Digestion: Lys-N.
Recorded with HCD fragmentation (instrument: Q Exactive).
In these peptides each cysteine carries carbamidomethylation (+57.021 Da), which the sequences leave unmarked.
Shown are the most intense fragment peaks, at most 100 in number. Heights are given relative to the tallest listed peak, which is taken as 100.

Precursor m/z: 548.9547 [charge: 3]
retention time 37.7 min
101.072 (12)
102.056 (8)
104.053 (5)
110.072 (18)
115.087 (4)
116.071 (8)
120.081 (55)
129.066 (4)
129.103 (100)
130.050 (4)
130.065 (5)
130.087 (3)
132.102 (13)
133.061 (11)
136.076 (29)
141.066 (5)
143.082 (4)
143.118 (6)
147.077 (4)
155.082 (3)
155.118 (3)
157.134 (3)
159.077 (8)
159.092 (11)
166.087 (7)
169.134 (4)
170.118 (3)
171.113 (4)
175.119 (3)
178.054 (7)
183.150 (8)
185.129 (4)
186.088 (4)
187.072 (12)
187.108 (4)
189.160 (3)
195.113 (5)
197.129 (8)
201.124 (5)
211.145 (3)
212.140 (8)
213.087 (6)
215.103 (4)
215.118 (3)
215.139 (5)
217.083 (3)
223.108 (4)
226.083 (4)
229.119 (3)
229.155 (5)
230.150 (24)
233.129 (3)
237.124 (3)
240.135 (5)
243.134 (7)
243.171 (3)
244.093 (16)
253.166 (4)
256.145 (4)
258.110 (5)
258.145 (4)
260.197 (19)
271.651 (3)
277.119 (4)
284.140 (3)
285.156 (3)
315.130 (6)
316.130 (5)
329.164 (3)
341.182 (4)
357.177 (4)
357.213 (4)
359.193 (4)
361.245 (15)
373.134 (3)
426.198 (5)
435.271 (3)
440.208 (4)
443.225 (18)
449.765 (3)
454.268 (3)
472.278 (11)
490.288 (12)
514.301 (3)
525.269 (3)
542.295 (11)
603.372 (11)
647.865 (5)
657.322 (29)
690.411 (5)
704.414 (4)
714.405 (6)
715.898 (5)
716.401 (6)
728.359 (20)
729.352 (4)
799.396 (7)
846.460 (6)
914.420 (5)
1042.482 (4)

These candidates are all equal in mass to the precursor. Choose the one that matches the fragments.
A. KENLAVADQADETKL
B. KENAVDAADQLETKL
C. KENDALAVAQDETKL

B (KENAVDAADQLETKL). Matches (b and y ions) = 5 for A, 16 for B and 5 for C.

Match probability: 0.99
Identified fragments:
ion	m/z
y1	132.10
y2	260.20
y3	361.25
y4	490.29
y5	603.37
y7	846.46
b2	258.15
b4	443.23
b5	542.30
b5^2+	271.65
b6	657.32
b6^2+	329.16
b7	728.36
b8	799.40
b9	914.42
b10	1042.48
y2-NH3	243.17
y4-H2O	472.28
y6-NH3	714.41
y6-H2O^2+	357.21
b2-H2O	240.14
b4-NH3	426.20
b5-NH3	525.27
a2	230.15
a5	514.30
internal DAA	258.11
internal NAV	285.16
internal ENA	315.13
internal ETK-H2O	341.18
internal DQL	357.18
internal ETK	359.19
internal DAAD	373.13
imm(Q)	101.07
imm(E)	102.06